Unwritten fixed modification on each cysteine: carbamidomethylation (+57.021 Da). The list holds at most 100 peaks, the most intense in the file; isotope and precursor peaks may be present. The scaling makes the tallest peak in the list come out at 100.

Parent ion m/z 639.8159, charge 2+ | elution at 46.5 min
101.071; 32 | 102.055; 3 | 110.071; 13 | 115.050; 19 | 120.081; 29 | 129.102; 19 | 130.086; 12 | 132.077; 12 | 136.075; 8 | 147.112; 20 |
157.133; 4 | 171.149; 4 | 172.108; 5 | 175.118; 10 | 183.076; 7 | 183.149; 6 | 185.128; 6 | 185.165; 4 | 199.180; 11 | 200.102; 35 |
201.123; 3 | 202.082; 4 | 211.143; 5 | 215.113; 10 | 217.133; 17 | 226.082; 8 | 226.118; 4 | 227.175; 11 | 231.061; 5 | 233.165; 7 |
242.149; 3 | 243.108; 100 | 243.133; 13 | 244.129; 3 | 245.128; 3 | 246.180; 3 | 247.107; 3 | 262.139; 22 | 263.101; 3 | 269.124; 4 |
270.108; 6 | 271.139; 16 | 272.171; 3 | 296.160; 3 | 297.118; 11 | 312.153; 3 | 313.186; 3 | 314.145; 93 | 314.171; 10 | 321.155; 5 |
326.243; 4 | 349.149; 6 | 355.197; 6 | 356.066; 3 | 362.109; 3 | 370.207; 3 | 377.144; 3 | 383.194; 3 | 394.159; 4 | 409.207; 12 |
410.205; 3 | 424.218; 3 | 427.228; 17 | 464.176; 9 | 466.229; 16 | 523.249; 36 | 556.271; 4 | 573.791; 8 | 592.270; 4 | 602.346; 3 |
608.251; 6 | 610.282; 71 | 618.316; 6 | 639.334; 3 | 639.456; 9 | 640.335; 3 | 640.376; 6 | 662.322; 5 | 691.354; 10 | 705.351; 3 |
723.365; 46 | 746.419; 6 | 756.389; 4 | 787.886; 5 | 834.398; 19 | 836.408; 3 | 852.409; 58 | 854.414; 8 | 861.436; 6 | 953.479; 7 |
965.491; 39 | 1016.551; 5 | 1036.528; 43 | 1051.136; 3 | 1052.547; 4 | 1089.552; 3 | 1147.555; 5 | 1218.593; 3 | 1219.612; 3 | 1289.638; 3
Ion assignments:
y1 147.11
y2 262.14
y3 409.21
y4 466.23
y5 523.25
y6 610.28
y7 723.37
y8 852.41
y9 965.49
y10 1036.53
b1 115.05
b2 243.11
b3 314.15
b4 427.23
b5 556.27
b7 756.39
y1-H2O 129.10
y1-NH3 130.09
y2-H2O 244.13
y6-H2O 592.27
y7-H2O 705.35
y8-H2O 834.40
y11-NH3 1147.56
y11-H2O^2+ 573.79
b2-NH3 226.08
b3-NH3 297.12
a2 215.11
internal AL-CO 157.13
internal QA-CO 172.11
internal AL 185.13
internal QA 200.10
internal IS 201.12
internal SGG 202.08
internal LE 243.13
internal FD 263.10
internal ALE-H2O 296.16
internal QAL 313.19
internal ALE 314.17
internal SGGF 349.15
internal GGFD 377.14
imm. Q 101.07
imm. E 102.06
imm. F 120.08
Potential peptides:
1. (+43.01)-AQALEISGGFDK (0.99)
PTMs: carbamylation on the N-terminus; Chemical formula: C55H87N15O20; Calculated monoisotopic mass: 1277.6252 Da; Share of listed intensity explained: 73%; Cleavages seen: 11 of 11; Protein's organism: Homo sapiens; Measured neutral mass: 1277.617 Da

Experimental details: Organism: Homo sapiens. Experimental condition: clinical group: histologically normal; time: adult; material: liver; extract: basic reversed-phase peptide fractionation; method: basic reversed-phase fractionation, LTQ Orbitrap Velos; fraction: 15. The protease here was trypsin. Which fragmentation method? HCD.